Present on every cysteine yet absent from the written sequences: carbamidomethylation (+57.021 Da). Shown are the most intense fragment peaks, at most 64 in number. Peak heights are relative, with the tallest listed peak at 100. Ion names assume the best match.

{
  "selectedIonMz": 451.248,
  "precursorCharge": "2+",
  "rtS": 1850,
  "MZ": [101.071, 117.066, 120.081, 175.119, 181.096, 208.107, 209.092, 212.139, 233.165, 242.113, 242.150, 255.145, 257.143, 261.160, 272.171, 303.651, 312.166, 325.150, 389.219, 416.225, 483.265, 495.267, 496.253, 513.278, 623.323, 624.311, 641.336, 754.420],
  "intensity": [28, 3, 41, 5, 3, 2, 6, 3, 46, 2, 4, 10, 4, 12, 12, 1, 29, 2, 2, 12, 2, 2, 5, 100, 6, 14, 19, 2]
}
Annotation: 513.278 is y5, 233.165 is a2, 120.081 is imm. F, 312.166 is y6-H2O++, 101.071 is imm. Q, 641.336 is y6, 624.311 is y6-NH3, 272.171 is y2, 261.160 is b2, 416.225 is y4, 255.145 is y2-NH3, 623.323 is y6-H2O, 175.119 is y1, 496.253 is y5-NH3, 242.150 is internal-LQ, 257.143 is y5++, 495.267 is y5-H2O, 389.219 is b3, 754.420 is y7, 242.113 is internal-PGS
Possible identities: {"FLQPGSPR": "99%"}
PTMs: none | Explained intensity: 94% | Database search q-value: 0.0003 | Order not shown by the fragments: G5-S6

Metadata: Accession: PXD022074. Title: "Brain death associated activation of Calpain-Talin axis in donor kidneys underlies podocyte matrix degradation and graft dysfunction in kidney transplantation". The sample under study is from Homo sapiens. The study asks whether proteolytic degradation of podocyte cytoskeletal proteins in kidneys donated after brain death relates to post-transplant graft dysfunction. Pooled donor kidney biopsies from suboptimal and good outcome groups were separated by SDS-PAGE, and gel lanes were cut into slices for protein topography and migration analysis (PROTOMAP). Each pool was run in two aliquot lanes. Conditions of this sample: run type: fraction series; material: kidney cortex biopsy, pooled; fraction: gel slice 19. The proteins were cleaved with trypsin. Acquired on Q Exactive HF.